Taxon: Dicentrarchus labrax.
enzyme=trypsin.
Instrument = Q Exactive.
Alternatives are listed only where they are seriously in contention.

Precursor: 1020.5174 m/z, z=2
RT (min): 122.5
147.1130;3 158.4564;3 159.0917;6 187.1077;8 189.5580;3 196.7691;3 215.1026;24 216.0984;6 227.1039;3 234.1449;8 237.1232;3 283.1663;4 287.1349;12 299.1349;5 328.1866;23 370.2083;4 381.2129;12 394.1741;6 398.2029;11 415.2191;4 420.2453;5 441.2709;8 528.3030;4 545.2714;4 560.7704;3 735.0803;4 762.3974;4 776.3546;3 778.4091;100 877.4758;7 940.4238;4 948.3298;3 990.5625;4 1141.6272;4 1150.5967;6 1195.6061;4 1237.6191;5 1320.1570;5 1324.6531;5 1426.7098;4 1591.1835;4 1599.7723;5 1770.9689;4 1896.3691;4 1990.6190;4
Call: DVILSSSTSC(+57.02)LVPSNVFSK (almost certain, 98%)
Modified residues: carbamidomethylation on C10
Mass error: -2.1 ppm
Share of listed intensity explained: 67%
Cleavages seen: 12 of 18
Organism: Dicentrarchus labrax
Observed mass: 2039.020 Da
Interpreted peaks: 147.11 y1, 187.11 a2, 215.10 b2, 234.14 y2, 299.13 int. PSN, 328.19 b3, 381.21 y3, 398.20 int. VPSN, 441.27 b4, 528.30 b5, 545.27 int. PSNVF, 778.41 y7, 877.48 y8, 990.56 y9, 1150.60 y10, 1237.62 y11, 1599.77 y15